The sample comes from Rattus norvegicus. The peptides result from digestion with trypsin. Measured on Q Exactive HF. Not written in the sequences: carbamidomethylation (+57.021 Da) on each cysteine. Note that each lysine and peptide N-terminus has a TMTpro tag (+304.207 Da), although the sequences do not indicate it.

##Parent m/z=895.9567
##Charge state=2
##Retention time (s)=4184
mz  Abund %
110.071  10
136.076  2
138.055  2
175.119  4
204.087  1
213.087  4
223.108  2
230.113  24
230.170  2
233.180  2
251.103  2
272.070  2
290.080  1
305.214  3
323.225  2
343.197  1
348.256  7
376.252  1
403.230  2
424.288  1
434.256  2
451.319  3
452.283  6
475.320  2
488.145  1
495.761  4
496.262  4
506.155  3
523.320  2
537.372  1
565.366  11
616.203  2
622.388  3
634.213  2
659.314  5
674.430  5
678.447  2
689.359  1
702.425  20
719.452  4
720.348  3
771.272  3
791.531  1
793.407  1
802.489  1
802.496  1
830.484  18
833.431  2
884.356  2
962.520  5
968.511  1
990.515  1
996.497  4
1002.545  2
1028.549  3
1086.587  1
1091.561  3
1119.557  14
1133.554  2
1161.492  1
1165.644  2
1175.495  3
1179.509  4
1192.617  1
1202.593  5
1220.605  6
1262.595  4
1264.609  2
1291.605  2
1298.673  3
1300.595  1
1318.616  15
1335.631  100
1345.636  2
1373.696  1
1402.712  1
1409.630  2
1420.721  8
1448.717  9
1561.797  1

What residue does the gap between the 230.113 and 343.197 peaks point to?
Spacing 113.084 -> leucine or isoleucine (L/I), residue mass 113.084.

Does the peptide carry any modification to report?
No modification to report.

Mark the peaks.
230.113: y2 +PN, 343.197: y3 +I, 452.283: b1 +F, 565.366: b2 +L, 702.425: b3 +H, 830.484: b4 +Q, 990.515: b5 +C, 1119.557: b6 +E, 1220.605: b7 +T, 1335.631: b8 +D, 1448.717: b9 +I, 1561.797: b10 +I, 213.087: y2-NH3, 1202.593: b7-H2O, 1318.616: b8-NH3, 659.314: b8-H2O^2, 424.288: a1, 537.372: a2, 674.430: a3, 802.489: a4, 962.520: a5, 1091.561: a6, 1192.617: a7, 1420.721: a9, 272.070: int CE-H2O, 290.080: int CE, 506.155: int CETD, 110.071: imm(H), 305.214: intact tag

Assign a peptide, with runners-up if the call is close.
1) FLHQCETDIIPN: high

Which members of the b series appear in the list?
b1, b2, b3, b4, b5, b6, b7, b8, b9 and b10.

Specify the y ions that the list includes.
y2 and y3.